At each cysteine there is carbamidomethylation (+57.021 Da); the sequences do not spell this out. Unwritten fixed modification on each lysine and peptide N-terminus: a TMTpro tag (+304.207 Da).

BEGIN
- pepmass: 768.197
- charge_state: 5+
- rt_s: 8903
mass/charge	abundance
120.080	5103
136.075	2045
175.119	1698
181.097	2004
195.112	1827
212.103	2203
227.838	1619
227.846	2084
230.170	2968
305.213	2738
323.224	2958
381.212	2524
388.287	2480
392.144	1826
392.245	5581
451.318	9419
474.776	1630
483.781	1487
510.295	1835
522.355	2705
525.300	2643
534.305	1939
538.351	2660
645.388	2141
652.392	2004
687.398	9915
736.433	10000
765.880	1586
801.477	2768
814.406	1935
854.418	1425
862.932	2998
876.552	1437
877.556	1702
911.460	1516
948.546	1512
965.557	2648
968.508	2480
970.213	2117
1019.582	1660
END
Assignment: SPPTPTVTLGPDCPPPPPPPPPNNNNNNNSK [probable, 90%]
Mods: only the fixed ones
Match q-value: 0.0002
Species: Homo sapiens
What each peak is: 687.398 [b4], 451.318 [y1], 392.245 [b1], 862.932 [y13 2+], 305.213 [cleaved tag], 538.351 [y2], 652.392 [y3], 814.406 [y12 2+], 765.880 [y11 2+], 911.460 [y14 2+], 854.418 [y13-NH3 2+]

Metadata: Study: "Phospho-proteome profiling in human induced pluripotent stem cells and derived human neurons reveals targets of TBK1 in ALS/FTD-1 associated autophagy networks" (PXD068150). The sample material stems from Homo sapiens. Sample conditions: method: TMTpro 18-plex, Orbitrap HCD MS2. Protease for the digest: trypsin. The data were collected using HCD fragmentation.